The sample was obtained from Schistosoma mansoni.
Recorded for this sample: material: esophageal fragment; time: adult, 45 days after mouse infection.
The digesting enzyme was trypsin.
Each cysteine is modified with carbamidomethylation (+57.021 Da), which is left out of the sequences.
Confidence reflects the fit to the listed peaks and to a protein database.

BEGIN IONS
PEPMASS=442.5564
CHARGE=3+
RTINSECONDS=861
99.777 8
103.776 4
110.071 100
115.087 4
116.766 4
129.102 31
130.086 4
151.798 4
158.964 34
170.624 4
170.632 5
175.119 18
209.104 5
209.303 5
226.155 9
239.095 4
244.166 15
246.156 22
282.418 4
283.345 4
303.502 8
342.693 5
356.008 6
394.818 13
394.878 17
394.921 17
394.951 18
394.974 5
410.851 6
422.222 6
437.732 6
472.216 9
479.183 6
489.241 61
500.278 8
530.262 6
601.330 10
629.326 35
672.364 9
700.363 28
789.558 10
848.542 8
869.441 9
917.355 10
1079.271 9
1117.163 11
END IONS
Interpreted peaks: {"imm(H)": 110.071, "y1": 175.119, "int. AH": 209.104, "y2": 246.156, "y4-17": 472.216, "y4": 489.241, "b4": 500.278, "a5": 601.330, "b5": 629.326, "a6": 672.364, "b6": 700.363}
Rank 1: LRETEAHNEAR
Assignment confidence: firm, 99%
Other candidates: none in contention
Mods: none | Formula: C53H88N20O20 | Calculated monoisotopic mass: 1324.6484 Da | Explained intensity: 48% | Bonds covered: 6 of 10 | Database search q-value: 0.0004 | From protein: Smp_127450 (A0A3Q0KL86) | Residues: 1065-1075